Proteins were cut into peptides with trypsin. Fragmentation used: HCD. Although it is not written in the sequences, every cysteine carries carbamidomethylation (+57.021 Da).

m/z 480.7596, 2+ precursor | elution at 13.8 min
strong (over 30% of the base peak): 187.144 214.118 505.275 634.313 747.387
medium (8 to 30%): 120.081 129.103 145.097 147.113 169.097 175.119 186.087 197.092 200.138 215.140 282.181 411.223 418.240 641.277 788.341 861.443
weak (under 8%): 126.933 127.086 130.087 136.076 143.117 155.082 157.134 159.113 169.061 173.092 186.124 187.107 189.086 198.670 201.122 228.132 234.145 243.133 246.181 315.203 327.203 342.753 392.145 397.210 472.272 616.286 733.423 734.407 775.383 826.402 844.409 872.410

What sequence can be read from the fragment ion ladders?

With a charge of 2+, the precursor at m/z 480.7596 amounts to 959.505 Da as a neutral molecule.

y-ion series, C-terminus onward, starting at 19.018 (water plus a proton):
y1 175.119: +156.101 = R
y(n) 418.240: +243.121 = a gap that may be D + K, or R + S (this step gives no order)
y(n) 505.275: +87.035 = S
y(n) 634.313: +129.038 = E
y(n) 861.443: +227.130 = a gap that may be A + R, or L/I + N, or Q + V (this step gives no order)
From the end of the y ladder to the whole peptide (MH+): 99.07 = V

b ions read from the N-terminal end; the starting point is a proton (1.007):
b2 214.118: +213.111 = a gap that may be G + R, or N + V (this step gives no order)
b3 327.203: +113.085 = L/I

Between the cleavages of b 214.118 and y 861.443, by the precursor mass: 114.04 = N

These steps get as far as VNLES{243.121}R, leaving the gaps open. L is written for L/I.

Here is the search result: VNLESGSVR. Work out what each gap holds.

243.121: GSV, 243.122 by calculation
Peptide mass: 959.504 Da (calculated).

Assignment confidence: 99%
Fragment ions: 159.113 int SV-CO | 169.097 int SV-H2O | 175.119 y1 | 186.124 a2 | 187.107 int SV | 197.092 b2-NH3 | 200.138 int NL-CO | 214.118 b2 | 215.140 int LE-CO | 228.132 int NL | 243.133 int LE | 327.203 b3 | 418.240 y4 | 505.275 y5 | 634.313 y6 | 844.409 y8-NH3 | 861.443 y8